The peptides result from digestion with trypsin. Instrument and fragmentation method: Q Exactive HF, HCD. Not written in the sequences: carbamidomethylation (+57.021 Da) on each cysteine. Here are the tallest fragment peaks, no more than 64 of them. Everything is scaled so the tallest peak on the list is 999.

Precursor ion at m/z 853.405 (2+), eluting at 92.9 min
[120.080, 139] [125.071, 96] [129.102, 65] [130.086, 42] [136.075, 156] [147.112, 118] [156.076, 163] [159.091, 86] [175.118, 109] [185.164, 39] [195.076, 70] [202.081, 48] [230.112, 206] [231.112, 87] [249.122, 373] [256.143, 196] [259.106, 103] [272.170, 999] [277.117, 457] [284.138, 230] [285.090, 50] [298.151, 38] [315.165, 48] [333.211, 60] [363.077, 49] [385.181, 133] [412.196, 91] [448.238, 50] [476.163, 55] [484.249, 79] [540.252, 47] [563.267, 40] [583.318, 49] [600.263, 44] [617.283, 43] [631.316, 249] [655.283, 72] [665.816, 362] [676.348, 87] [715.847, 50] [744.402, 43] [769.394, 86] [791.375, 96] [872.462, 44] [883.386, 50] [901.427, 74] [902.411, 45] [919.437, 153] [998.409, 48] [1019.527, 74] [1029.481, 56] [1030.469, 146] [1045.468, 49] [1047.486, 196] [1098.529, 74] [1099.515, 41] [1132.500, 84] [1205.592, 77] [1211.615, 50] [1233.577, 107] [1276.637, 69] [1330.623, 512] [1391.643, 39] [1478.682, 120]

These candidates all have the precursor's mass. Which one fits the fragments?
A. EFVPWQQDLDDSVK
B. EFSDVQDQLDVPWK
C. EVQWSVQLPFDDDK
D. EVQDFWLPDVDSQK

A (EFVPWQQDLDDSVK).

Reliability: high
What each peak is: 1330.623 y11, 277.117 b2, 249.122 a2, 665.816 y11²⁺, 284.138 PW internal, 256.143 PW-CO internal, 1047.486 y9, 919.437 y8, 1030.469 b8, 120.080 immonium F, 147.112 y1, 1233.577 y10, 259.106 b2-H2O, 791.375 y7, 412.196 PWQ internal, 676.348 y6, 159.091 immonium W, 901.427 y8-H2O, 655.283 PWQQD internal, 129.102 y1-H2O, 333.211 y3, 1029.481 y9-H2O, 448.238 y4, 540.252 PWQQ internal, 902.411 y8-NH3, 617.283 y10²⁺, 130.086 y1-NH3, 563.267 y5